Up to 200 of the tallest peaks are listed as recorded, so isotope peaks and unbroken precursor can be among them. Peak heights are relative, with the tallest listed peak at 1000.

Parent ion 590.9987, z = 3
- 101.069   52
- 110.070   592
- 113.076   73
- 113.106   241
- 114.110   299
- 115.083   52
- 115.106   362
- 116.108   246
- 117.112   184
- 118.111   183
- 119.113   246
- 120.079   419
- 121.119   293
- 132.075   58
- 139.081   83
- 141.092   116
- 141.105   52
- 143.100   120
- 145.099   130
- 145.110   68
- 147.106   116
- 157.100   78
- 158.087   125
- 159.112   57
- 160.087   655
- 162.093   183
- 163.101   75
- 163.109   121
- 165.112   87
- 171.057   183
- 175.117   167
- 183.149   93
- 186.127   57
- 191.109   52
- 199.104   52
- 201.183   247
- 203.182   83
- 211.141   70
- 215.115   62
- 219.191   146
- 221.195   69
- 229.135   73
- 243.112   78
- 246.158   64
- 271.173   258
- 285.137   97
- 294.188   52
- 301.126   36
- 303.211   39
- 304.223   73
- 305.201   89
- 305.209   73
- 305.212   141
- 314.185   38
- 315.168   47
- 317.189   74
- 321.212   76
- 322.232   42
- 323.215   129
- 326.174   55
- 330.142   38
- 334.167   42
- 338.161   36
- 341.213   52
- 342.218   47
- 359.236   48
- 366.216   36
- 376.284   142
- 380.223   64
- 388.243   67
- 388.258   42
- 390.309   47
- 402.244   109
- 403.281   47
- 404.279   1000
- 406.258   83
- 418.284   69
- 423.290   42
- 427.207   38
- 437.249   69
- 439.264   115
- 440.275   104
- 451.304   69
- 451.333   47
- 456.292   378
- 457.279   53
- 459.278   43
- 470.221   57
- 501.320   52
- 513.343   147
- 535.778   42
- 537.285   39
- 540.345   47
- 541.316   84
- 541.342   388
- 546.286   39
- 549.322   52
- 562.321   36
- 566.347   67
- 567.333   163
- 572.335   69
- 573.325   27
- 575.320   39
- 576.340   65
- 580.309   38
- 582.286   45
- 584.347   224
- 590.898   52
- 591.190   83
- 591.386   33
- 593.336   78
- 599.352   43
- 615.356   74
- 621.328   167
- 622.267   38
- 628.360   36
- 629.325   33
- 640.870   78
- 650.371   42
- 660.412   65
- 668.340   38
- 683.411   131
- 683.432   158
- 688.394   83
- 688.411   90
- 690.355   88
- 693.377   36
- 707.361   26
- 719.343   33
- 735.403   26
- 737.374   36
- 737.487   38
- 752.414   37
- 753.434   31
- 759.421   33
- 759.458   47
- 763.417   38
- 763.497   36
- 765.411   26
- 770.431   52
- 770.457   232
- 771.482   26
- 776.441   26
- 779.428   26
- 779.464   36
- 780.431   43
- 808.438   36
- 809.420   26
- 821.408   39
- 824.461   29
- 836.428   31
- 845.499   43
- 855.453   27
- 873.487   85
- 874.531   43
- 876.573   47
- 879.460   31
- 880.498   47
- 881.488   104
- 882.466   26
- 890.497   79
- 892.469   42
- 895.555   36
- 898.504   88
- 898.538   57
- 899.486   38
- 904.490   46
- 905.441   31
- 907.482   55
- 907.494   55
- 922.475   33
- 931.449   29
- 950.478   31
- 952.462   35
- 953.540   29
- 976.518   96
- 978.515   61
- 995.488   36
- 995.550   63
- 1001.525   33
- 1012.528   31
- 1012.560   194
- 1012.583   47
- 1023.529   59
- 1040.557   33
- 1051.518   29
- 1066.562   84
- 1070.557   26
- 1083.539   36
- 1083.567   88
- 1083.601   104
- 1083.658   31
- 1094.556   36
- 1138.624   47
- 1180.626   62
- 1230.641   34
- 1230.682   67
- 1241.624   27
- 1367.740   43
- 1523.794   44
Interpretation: (itraq8)-VHFANQSVQPLAR
Match probability: 99%
Mods: an iTRAQ 8-plex tag on the N-terminus
Elemental formula: C72[13C]7H127N24[15N]O21
Error: -5.7 ppm
Intensity explained: 44%
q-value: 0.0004
Observed mass: 1769.974 Da
Order not fixed by the main ion series: none
Assigned peaks: immonium Q at 101.069, immonium H at 110.070, reporter at 113.106, reporter at 114.110, reporter at 115.106, reporter at 116.108, reporter at 117.112, reporter at 118.111, reporter at 119.113, reporter at 121.119, y1 at 175.117, y2 at 246.158, b2++ at 271.173, int(HF) at 285.137, whole tag at 305.212, int(QSV) at 315.168, int(NQS) at 330.142, y3 at 359.236, a1 at 376.284, b4++ at 380.223, b1 at 404.279, b5++ at 437.249, y4-NH3 at 439.264, y4 at 456.292, a2 at 513.343, b7-H2O++ at 535.778, b2 at 541.342, y5-NH3 at 567.333, y5 at 584.347, a3 at 660.412, y6 at 683.411, b3 at 688.411, y7-NH3 at 753.434, b4 at 759.458, b11++ at 763.417, y7 at 770.457, b5 at 873.487, y8-H2O at 880.498, y8-NH3 at 881.488, y8 at 898.504, y9 at 1012.560, y10-NH3 at 1066.562, b7-H2O at 1070.557, y10 at 1083.601, y11 at 1230.682, y12 at 1367.740

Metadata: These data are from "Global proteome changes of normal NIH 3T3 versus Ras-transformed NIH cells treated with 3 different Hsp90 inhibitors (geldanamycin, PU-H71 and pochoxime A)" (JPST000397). organism=Mus musculus. The sample: material: cultured fibroblast cells; time: 24 h treatment; medium: DMEM with 10% fetal bovine serum; mixed in run: normal NIH-3T3 and Ras-transformed NIH-3T3 cells treated with vehicle (DMSO), geldanamycin, PU-H71 or pochoxime A. Digestion: trypsin. The instrument used was TripleTOF 5600.